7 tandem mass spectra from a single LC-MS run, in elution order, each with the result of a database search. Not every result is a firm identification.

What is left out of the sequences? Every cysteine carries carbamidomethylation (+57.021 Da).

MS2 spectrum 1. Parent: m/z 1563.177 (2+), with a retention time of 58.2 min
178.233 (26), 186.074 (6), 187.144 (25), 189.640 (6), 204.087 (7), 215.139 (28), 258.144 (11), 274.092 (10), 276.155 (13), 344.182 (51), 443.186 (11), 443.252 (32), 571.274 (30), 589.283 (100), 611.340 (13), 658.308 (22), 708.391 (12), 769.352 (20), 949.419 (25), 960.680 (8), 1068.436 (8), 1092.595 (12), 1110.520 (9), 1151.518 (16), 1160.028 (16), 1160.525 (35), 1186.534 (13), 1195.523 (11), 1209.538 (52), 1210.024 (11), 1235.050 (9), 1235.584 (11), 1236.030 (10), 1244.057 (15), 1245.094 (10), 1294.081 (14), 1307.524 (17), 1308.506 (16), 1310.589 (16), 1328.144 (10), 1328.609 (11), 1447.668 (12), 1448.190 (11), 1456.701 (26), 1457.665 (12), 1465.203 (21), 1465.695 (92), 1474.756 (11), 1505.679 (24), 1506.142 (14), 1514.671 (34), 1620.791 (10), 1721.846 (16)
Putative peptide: TLEVVS(+79.97)PSQSVTGSAGHTPYYQS(+79.97)PTDEK [medium, 80%]
Precursor neutral mass: 3124.339 Da
Fragment assignments: 589.283 (y5) | 1209.538 (y10-H3PO4) | 344.182 (b3) | 1160.525 (y22-H3PO4++ M+1) | 443.252 (b4) | 571.274 (y5-H2O) | 215.139 (b2) | 949.419 (y8-H3PO4) | 187.144 (a2) | 1505.679 (b15-H2O) | 658.308 (y6-H3PO4) | 1307.524 (y10) | 1160.028 (y22-H3PO4++) | 1310.589 (y11-H3PO4) | 611.340 (b6-H3PO4) | 276.155 (y2) | 708.391 (b7-H3PO4) | 258.144 (y2-H2O)

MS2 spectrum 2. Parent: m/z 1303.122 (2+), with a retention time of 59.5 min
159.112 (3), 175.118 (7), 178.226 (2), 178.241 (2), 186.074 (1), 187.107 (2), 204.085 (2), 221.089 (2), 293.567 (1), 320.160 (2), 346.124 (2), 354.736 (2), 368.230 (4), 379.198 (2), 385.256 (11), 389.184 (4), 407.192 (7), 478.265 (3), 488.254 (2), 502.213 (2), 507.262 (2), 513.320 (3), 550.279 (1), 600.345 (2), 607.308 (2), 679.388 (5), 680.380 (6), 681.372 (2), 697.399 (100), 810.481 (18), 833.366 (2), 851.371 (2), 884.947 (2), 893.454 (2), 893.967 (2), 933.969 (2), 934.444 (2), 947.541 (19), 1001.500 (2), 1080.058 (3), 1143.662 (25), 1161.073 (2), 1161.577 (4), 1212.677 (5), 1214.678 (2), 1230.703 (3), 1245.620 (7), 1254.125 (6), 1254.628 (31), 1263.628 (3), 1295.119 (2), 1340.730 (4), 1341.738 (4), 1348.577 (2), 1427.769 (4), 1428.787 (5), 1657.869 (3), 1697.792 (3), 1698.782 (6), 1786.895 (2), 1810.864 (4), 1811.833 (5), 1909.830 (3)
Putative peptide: SVYGVTDETQSQS(+79.97)PVHIPSQPIR [low, 60%]; else SVYGVTDETQS(+79.97)QSPVHIPSQPIR [very low, 35%]
The doubt is over which residue is modified.
From protein: Regulator of G-protein signaling 6 (Rgs6, Q9Z2H2); Position in protein: 232-254; Precursor neutral mass: 2604.229 Da
Fragment assignments for the leading candidate: 697.399 (y6) | 1143.662 (y10) | 947.541 (y8) | 810.481 (y7) | 385.256 (y3) | 175.118 (y1) | 407.192 (b4) | 1254.125 (p-H3PO4++) | 1212.677 (y11-H3PO4) | 679.388 (y6-H2O) | 1427.769 (y13-H3PO4) | 1341.738 (y12-H3PO4 M+1) | 1161.577 (y21-H3PO4++ M+1) | 368.230 (y3-NH3) | 1340.730 (y12-H3PO4) | 1810.864 (b17-H3PO4) | 389.184 (b4-H2O) | 159.112 (a2) | 1161.073 (y21-H3PO4++) | 833.366 (b8-H2O) | 187.107 (b2) | 488.254 (b5-H2O) | 1001.500 (y18-H3PO4++) | 851.371 (b8) | 607.308 (b6) | 379.198 (a4) | 346.124 (int. TDE) | 320.160 (int. VYG) | 600.345 (y5)

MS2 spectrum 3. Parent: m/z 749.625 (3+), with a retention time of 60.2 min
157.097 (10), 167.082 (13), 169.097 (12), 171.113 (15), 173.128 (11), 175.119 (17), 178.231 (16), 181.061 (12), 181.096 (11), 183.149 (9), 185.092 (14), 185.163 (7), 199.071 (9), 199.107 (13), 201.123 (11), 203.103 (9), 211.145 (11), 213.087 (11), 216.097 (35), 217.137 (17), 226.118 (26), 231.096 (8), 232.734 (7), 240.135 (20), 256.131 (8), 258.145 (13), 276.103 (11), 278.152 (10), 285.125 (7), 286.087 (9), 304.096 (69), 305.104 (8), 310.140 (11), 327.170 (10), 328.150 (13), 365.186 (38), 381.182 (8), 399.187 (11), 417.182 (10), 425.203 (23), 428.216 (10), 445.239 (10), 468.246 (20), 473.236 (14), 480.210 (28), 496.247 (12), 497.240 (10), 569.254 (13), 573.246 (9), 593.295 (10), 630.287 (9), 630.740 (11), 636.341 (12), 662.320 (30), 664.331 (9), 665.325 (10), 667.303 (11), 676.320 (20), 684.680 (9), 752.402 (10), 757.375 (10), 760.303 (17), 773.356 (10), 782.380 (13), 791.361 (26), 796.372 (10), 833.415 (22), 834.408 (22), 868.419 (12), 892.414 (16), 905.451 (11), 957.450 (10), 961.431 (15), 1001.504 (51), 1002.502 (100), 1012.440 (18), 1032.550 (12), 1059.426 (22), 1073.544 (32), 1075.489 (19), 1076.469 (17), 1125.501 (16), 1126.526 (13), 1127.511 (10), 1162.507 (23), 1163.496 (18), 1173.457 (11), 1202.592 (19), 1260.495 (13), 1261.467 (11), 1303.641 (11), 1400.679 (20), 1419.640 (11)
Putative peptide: GDMISQSGLSNS(+79.97)TES(+79.97)LDSMK [low, 55%]; else GDMISQSGLS(+79.97)NSTES(+79.97)LDSMK [very low, 25%]; else GDMISQS(+79.97)GLSNSTES(+79.97)LDSMK [very low, 10%]
The doubt is over which residue is modified.
From protein: Disks large-associated protein 1 (Dlgap1, Q9D415); Position in protein: 594-613; Precursor neutral mass: 2245.853 Da
Fragment assignments for the leading candidate: 304.096 (b3) | 365.186 (y3) | 662.320 (y6-H3PO4) | 480.210 (y4) | 791.361 (y7-H3PO4) | 1059.426 (y9-H3PO4) | 240.135 (int. SGL-H2O) | 760.303 (y6) | 892.414 (y8-H3PO4) | 258.145 (int. SGL) | 1260.495 (y11-H3PO4) | 276.103 (a3) | 630.740 (y11-H3PO4++) | 1173.457 (y10-H3PO4) | 417.182 (b4) | 278.152 (y2) | 593.295 (y5) | 286.087 (b3-H2O)

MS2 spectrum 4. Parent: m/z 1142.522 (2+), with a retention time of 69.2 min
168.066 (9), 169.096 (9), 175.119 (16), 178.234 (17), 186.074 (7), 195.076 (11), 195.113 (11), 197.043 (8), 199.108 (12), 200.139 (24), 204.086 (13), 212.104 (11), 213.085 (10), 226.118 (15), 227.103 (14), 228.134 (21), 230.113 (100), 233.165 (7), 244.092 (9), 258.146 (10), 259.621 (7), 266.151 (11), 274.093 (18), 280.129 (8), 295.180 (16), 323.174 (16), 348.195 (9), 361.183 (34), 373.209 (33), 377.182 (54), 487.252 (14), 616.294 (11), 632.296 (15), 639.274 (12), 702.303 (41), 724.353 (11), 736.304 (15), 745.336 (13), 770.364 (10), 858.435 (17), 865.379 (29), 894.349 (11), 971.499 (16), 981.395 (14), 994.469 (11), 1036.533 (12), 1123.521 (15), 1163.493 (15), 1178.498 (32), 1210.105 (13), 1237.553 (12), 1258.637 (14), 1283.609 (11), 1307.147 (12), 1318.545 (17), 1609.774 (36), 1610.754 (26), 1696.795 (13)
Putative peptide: TQFLSPTQNES(+79.97)LLEENPEK [fairly high, 90%]; else TQFLSPT(+79.97)QNESLLEENPEK [very low, 5%]
The doubt is over which residue is modified.
From protein: AP-3 complex subunit beta-2 (Ap3b2, Q9JME5); Position in protein: 249-267; Precursor neutral mass: 2283.029 Da
Fragment assignments for the leading candidate: 230.113 (b2) | 377.182 (b3) | 1609.774 (y14-H3PO4) | 373.209 (y3) | 971.499 (y8) | 487.252 (y4) | 745.336 (y6) | 1696.795 (y15-H3PO4) | 616.294 (y5) | 212.104 (b2-H2O) | 1283.609 (y11-H3PO4) | 258.146 (y2-H2O) | 213.085 (b2-NH3)

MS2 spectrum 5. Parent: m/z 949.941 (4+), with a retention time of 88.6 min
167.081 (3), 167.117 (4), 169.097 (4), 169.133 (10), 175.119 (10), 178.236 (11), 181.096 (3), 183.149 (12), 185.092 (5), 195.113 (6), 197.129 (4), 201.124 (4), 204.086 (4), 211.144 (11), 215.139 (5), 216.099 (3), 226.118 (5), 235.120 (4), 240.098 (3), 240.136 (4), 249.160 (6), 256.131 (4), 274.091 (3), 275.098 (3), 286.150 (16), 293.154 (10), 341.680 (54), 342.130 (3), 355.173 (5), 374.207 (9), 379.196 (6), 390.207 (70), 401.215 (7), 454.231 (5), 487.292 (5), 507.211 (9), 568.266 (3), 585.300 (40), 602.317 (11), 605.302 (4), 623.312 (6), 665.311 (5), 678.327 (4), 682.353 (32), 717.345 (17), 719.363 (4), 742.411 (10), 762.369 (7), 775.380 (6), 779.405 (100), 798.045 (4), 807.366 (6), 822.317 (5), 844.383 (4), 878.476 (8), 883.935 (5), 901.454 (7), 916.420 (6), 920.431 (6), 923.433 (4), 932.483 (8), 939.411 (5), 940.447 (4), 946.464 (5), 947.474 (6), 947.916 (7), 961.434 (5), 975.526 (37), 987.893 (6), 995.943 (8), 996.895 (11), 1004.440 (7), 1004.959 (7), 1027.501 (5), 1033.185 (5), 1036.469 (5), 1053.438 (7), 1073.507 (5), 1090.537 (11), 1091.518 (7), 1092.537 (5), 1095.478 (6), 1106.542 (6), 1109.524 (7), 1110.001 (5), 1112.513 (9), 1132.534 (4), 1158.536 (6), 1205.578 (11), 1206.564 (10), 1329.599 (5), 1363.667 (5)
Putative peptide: RES(+79.97)KEQQEDSSATSFSDLPLYLDDPVPPPSPER [very low, 35%]; else RESKEQQEDS(+79.97)SATSFSDLPLYLDDPVPPPSPER [very low, 20%]; else RESKEQQEDSS(+79.97)ATSFSDLPLYLDDPVPPPSPER [very low, 15%]; else RESKEQQEDSSATS(+79.97)FSDLPLYLDDPVPPPSPER [very low, 10%]
The doubt is over which residue is modified.
From protein: IQ motif and SEC7 domain-containing protein 2 (Iqsec2, Q5DU25); Position in protein: 489-521; Precursor neutral mass: 3795.735 Da
Fragment assignments for the leading candidate: 779.405 (y7) | 390.207 (y7++) | 341.680 (y6++) | 585.300 (y5) | 975.526 (y9) | 682.353 (y6) | 717.345 (int. PLYLDD) | 286.150 (b2) | 183.149 (int. LP-CO) | 996.895 (b17++) | 1205.578 (y11) | 602.317 (int. PLYLD) | 211.144 (int. LP) | 293.154 (y5++) | 169.133 (int. PV-CO) | 175.119 (y1) | 374.207 (int. PLY) | 507.211 (int. YLDD) | 878.476 (y8) | 1053.438 (b18++) | 1004.440 (b18-H3PO4++) | 1109.524 (b20-H3PO4++) | 401.215 (y3) | 379.196 (int. PPPS) | 987.893 (b17-H2O++) | 195.113 (int. PP) | 487.292 (int. LPLY) | 355.173 (b3-H3PO4) | 185.092 (int. PS) | 197.129 (int. PV) | 167.117 (int. PP-CO) | 167.081 (int. PS-H2O)

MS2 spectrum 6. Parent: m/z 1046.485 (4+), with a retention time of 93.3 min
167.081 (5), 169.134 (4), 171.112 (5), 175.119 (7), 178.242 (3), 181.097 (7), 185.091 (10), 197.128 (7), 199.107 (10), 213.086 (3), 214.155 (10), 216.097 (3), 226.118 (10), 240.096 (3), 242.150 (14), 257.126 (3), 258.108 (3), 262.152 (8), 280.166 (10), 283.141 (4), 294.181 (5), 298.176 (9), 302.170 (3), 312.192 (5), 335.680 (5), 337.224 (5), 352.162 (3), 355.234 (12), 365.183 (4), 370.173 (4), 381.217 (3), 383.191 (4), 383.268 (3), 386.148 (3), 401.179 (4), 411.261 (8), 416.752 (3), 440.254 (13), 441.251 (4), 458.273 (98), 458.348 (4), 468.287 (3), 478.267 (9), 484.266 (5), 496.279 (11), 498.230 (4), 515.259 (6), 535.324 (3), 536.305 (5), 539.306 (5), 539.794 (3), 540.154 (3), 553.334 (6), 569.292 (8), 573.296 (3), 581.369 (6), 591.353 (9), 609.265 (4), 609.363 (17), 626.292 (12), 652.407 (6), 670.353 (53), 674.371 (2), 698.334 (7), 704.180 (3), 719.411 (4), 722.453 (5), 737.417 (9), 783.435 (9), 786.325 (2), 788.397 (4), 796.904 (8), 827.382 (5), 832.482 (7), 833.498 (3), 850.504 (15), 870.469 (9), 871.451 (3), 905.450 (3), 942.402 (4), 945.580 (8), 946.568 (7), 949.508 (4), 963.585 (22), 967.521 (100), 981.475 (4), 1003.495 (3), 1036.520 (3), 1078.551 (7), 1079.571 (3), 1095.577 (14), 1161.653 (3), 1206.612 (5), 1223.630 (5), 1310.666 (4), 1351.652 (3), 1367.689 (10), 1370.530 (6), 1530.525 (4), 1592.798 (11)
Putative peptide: QILPTPSLIPTIQEEEDS(+79.97)DEDCPQGSQQPSLPDPVSR [low, 60%]; else QILPTPSLIPT(+79.97)IQEEEDSDEDCPQGSQQPSLPDPVSR [low, 40%]
The doubt is over which residue is modified.
From protein: Protein FAM13C (Fam13c, Q9DBR2); Position in protein: 450-486; Precursor neutral mass: 4181.911 Da
Fragment assignments for the leading candidate: 967.521 (y9) | 458.273 (y4) | 670.353 (y6) | 963.585 (b9) | 609.363 (int. PTPSLI) | 850.504 (b8) | 242.150 (b2) | 1095.577 (y10) | 626.292 (int. PQGSQQ) | 355.234 (b3) | 496.279 (int. PTPSL) | 1592.798 (y15) | 280.166 (int. PSL-H2O) | 214.155 (a2) | 1367.689 (y13) | 199.107 (int. PT) | 185.091 (int. PS) | 226.118 (int. PQ) | 870.469 (y8) | 298.176 (int. PSL) | 737.417 (b7) | 783.435 (y7) | 411.261 (int. PSLI) | 945.580 (b9-H2O) | 796.904 (y15++) | 569.292 (int. PTIQE) | 262.152 (y2) | 698.334 (int. PTIQEE) | 1078.551 (y10-NH3) | 946.568 (b9-NH3) | 175.119 (y1) | 197.128 (int. PV) | 181.097 (int. PT-H2O) | 553.334 (b5) | 312.192 (int. LPT) | 294.181 (int. LPT-H2O) | 167.081 (int. PS-H2O) | 171.112 (int. PT-CO) | 335.680 (y6++) | 536.305 (b5-NH3) | 1206.612 (y11-NH3) | 1223.630 (y11) | 337.224 (b3-H2O) | 484.266 (y9++) | 719.411 (b7-H2O) | 949.508 (y9-H2O) | 1310.666 (y12) | 383.191 (int. PTPS) | 169.134 (int. PV-CO) | 283.141 (int. PQG) | 401.179 (int. QGSQ) | 788.397 (y15-NH3++) | 370.173 (int. PQGS) | 498.230 (int. PQGSQ) | 257.126 (int. QQ) | 386.148 (int. CPQ) | 573.296 (y5) | 258.108 (int. QE) | 240.096 (int. QE-H2O) | 213.086 (int. PD) | 216.097 (int. SQ) | 535.324 (b5-H2O)

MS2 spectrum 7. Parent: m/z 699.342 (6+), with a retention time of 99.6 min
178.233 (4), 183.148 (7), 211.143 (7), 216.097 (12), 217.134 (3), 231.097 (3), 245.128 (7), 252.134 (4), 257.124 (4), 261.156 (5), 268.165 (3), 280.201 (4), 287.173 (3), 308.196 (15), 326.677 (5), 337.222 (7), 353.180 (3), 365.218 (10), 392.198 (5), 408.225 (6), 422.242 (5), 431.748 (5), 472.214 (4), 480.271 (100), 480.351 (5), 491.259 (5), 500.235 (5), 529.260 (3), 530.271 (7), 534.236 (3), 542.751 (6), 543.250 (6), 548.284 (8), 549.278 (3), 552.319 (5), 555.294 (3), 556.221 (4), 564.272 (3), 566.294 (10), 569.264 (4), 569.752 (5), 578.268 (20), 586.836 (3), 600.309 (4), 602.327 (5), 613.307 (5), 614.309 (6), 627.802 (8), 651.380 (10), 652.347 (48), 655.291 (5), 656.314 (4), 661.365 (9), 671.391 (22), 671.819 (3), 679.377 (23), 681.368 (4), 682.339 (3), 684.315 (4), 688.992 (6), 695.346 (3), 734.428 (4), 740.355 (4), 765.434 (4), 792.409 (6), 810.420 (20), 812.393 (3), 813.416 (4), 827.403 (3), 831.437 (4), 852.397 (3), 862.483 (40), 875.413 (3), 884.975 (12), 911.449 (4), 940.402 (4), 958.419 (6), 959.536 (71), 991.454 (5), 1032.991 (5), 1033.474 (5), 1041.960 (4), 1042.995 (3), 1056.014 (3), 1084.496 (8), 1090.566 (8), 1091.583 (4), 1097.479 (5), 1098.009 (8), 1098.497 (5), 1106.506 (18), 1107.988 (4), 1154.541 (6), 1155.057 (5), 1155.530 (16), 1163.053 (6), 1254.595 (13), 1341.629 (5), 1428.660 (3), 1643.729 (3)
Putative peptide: SQQQKPEEEAVSSSQS(+79.97)PTATEIPGPLGSGLMPPLPFFNK [medium, 80%]; else SQQQKPEEEAVSSS(+79.97)QSPTATEIPGPLGSGLMPPLPFFNK [very low, 10%]
The doubt is over which residue is modified.
From protein: Reticulon-1 (Rtn1, Q8K0T0); Position in protein: 552-590; Precursor neutral mass: 4190.008 Da
Fragment assignments for the leading candidate: 480.271 (y8++) | 959.536 (y8) | 652.347 (y5) | 862.483 (y7) | 578.268 (b10++) | 1106.506 (b21-H3PO4++) | 1155.530 (b10) | 308.196 (int. PPL) | 1254.595 (b11) | 884.975 (y17++) | 216.097 (b2) | 365.218 (int. IPGP) | 1090.566 (y9) | 627.802 (b11++) | 1084.496 (b9) | 245.128 (int. PF) | 183.148 (int. IP-CO) | 211.143 (int. IP) | 543.250 (b9++ M+1) | 1163.053 (b22-H3PO4++) | 542.751 (b9++) | 408.225 (y3) | 602.327 (y10++) | 569.752 (b10-NH3++) | 991.454 (b19-H3PO4++) | 326.677 (y5++) | 655.291 (int. PEEEAV) | 1341.629 (b12) | 552.319 (int. PPLPF) | 392.198 (int. PFF) | 261.156 (y2) | 500.235 (int. PTATE) | 422.242 (int. PGPLG) | 431.748 (y7++) | 257.124 (int. QQ) | 252.134 (int. PGP) | 556.221 (int. PEEEA) | 569.264 (b10-H2O++) | 472.214 (b4) | 765.434 (y6) | 600.309 (b5) | 1643.729 (b15) | 231.097 (int. TE) | 1428.660 (b13) | 555.294 (y4) | 217.134 (int. PF-CO) | 268.165 (int. IPG) | 534.236 (b9-NH3++)

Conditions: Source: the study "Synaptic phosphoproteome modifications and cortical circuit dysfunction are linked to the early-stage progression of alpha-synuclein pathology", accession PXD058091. Biological source: Mus musculus. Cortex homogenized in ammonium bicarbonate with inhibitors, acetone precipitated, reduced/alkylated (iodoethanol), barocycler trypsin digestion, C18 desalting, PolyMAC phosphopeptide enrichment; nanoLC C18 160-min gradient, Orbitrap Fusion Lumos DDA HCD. Sample conditions: strain: C57; material: sensorimotor cortex homogenate; treatment: alpha-synuclein preformed fibrils; time: 3 months post-injection; extract: phosphopeptide enrichment (PolyMAC). Cleavage enzyme: trypsin. Peptides were fragmented with HCD and the spectra were recorded on Orbitrap Fusion Lumos.